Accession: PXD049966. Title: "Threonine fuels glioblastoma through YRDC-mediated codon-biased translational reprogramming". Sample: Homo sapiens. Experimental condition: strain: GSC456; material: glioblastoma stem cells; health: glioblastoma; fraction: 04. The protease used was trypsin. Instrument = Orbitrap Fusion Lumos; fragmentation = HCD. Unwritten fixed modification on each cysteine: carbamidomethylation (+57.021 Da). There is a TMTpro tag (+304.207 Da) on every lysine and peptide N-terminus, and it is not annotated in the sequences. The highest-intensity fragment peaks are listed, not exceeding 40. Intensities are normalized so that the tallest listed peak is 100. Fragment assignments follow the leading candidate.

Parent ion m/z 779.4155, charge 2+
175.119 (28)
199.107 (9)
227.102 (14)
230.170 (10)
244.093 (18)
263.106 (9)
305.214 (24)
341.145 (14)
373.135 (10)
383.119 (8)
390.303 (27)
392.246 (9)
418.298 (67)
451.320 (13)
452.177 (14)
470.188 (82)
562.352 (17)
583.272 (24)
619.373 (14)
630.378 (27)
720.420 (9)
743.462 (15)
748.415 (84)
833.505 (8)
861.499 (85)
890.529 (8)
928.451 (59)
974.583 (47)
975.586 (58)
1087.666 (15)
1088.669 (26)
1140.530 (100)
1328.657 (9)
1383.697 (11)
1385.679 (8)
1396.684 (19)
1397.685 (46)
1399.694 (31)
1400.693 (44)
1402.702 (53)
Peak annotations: 175.119 -> y1 +R, 928.451 -> y7, 1140.530 -> y9 +PD, 418.298 -> b1 +L, 630.378 -> b3 +PD, 743.462 -> b4 +I, 890.529 -> b5 +F, 390.303 -> a1, 305.214 -> cleaved tag
Putative peptide: LPDIFQSYDR (99%)
Formula: C65[13C]7H109N15[15N]2O21
Theoretical neutral mass: 1556.8159 Da
Backbone bonds with an ion: 5 of 9
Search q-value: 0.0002
Neutral mass: 1556.816 Da